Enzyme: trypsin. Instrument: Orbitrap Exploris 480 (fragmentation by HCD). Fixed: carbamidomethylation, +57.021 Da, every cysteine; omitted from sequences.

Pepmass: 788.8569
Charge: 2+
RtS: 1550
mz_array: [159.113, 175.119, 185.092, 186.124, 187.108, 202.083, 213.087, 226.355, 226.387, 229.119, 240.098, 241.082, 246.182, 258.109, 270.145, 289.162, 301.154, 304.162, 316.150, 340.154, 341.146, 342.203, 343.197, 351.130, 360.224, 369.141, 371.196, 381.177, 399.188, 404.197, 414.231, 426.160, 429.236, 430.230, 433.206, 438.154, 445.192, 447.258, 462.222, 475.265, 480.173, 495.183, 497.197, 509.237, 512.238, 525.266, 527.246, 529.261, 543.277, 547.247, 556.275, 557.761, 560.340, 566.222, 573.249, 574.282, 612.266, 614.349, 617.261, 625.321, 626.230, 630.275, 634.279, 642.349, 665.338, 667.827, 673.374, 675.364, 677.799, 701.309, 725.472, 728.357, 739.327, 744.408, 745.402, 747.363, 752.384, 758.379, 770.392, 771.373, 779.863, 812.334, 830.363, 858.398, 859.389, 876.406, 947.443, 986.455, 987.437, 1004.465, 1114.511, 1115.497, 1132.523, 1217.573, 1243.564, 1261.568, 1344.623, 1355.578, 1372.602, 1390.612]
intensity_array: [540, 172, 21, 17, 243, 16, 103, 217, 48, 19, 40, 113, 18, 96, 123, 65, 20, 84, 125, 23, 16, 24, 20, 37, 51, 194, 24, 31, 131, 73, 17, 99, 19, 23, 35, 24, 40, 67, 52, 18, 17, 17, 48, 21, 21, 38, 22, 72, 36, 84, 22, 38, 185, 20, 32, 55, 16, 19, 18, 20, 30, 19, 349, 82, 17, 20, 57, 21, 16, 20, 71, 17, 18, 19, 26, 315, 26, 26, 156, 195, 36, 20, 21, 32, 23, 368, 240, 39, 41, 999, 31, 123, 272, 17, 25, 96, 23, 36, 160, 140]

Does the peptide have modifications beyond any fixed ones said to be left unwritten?
Yes, report formylation on T3.

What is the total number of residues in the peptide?
Number of residues: 14.

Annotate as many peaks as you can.
y1 +R 175.119
y2 +E 304.162
y3 +E 433.206
y4 +N 547.247
y5 +S 634.279
y6 +L 747.363
y7 +E 876.406
y8 +A 947.443
y9 +G 1004.465
y10 +Q 1132.523
y11 +E 1261.568
y12 +T(+27.99) 1390.612
b2 +SV 187.108
b3 +T(+27.99) 316.150
b4 +E 445.192
b5 +Q 573.249
b6 +G 630.275
b7 +A 701.309
y7-H2O 858.398
y9-H2O 986.455
y9-NH3 987.437
y10-H2O 1114.511
y10-NH3 1115.497
y10-H2O 2+ 557.761
y11-H2O 1243.564
y12-H2O 1372.602
b6-H2O 612.266
a2 159.113
internal SN 202.083
internal VT(+27.99) 229.119
internal EQ-H2O 240.098
internal EQ 258.109

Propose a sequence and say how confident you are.
SVT(+27.99)EQGAELSNEER
Conf.: 90%

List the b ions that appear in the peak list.
b2, b3, b4, b5, b6 and b7.

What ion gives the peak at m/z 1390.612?
At m/z 1390.612 the ion is y12, which denotes the last 12 residues (TEQGAELSNEER), charge 1+.